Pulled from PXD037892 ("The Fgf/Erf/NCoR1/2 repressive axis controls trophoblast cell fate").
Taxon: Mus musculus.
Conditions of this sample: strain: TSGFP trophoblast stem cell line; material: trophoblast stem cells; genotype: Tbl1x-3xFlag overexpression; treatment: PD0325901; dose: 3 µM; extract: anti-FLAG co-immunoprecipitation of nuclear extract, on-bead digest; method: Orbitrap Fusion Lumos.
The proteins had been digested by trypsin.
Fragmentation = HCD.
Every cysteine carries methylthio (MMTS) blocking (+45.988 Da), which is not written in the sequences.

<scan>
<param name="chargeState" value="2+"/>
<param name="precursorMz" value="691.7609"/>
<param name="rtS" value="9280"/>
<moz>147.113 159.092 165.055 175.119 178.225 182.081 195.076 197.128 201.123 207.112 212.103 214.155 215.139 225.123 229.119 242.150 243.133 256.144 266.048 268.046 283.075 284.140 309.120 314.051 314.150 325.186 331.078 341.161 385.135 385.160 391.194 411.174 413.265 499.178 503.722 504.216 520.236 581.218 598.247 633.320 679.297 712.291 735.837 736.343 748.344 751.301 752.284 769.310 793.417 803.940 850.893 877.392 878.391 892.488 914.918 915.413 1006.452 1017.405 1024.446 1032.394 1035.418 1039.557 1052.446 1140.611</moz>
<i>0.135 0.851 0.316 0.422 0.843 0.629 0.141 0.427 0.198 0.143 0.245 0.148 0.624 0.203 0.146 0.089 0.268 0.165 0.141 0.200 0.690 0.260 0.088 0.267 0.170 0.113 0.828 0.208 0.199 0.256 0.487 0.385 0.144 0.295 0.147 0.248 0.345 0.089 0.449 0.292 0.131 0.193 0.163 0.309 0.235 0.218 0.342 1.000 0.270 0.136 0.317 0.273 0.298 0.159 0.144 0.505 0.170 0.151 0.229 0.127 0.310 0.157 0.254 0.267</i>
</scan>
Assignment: NPDGDVNGPWCY [near certain, 99%]
Mass error: +0.4 ppm
Explained intensity: 35%
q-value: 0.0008
Protein match: Plasminogen (Plg, P20918)
Position in protein: 533-544
Neutral mass: 1381.507 Da
Peptide ends: one end was not made by the enzyme
What each peak is:
- 159.092: imm W
- 182.081: y(1)
- 195.076: b(2)-NH3
- 212.103: b(2)
- 309.120: b(3)-H2O
- 331.078: y(2)
- 341.161: int(GPW)
- 385.135: int(PDGD)
- 499.178: b(5)
- 581.218: b(6)-NH3
- 598.247: b(6)
- 712.291: b(7)
- 751.301: b(8)-H2O
- 752.284: b(8)-NH3
- 769.310: b(8)
- 1024.446: a(10)
- 1035.418: b(10)-NH3
- 1052.446: b(10)